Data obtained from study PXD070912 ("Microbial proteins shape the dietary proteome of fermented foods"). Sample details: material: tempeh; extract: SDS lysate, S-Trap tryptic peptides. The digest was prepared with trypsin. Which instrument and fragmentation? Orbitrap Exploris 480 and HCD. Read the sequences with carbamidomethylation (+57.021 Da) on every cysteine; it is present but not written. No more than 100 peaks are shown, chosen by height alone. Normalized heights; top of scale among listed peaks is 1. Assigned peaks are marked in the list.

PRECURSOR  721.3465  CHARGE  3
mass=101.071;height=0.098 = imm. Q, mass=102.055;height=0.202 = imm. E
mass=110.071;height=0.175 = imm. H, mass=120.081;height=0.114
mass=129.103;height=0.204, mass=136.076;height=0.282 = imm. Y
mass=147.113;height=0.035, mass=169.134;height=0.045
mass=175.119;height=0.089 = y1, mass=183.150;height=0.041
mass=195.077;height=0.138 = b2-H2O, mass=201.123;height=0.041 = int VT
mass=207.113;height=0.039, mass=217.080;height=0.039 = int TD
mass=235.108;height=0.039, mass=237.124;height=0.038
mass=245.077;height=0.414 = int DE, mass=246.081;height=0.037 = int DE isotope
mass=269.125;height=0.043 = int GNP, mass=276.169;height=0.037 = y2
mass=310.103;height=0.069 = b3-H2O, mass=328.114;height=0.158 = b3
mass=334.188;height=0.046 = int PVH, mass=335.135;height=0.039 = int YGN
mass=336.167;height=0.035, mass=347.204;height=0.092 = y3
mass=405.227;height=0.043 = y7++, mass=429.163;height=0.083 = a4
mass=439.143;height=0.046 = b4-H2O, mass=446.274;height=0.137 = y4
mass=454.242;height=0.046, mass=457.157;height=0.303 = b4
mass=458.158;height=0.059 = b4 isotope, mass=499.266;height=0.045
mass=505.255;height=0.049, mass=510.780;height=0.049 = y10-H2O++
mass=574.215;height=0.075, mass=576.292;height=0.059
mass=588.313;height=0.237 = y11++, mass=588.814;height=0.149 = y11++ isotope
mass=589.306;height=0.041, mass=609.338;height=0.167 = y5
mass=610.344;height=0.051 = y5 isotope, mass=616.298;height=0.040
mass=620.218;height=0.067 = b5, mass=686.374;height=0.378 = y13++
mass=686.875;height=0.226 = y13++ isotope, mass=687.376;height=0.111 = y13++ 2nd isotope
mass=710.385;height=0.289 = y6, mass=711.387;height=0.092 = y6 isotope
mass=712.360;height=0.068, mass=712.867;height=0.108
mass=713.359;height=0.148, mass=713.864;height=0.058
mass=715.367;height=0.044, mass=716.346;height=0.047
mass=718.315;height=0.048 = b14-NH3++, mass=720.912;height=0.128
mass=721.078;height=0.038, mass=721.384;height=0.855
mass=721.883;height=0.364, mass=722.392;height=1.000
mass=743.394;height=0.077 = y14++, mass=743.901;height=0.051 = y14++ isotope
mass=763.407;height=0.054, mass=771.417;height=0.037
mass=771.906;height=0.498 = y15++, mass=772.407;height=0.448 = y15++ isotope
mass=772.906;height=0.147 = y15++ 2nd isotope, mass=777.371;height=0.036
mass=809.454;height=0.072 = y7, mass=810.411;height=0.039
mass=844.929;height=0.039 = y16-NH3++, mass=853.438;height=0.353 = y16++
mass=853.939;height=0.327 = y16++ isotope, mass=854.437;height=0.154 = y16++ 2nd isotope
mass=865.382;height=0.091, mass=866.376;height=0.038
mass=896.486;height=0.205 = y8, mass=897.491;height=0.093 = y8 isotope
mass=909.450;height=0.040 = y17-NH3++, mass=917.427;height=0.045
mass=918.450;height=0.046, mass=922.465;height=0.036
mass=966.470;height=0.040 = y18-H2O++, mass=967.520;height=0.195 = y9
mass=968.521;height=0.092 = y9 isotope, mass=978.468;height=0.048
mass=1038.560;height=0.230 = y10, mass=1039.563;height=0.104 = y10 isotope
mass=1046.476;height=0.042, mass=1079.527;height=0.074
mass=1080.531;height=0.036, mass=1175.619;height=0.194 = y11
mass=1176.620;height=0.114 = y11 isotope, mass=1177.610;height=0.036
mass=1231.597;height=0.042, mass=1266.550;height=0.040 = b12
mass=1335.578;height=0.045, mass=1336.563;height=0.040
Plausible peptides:
* [-17.0265]-QTDEYGNPVHAASVTYVATR 0.99
PTMs: cyclisation to pyroglutamate on the N-terminus
Theoretical neutral mass: 2161.0076 Da
Mass error: +4.6 ppm
Intensity explained: 64%
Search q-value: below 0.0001
Stretches of unproven order: Q1-D3, P8-V9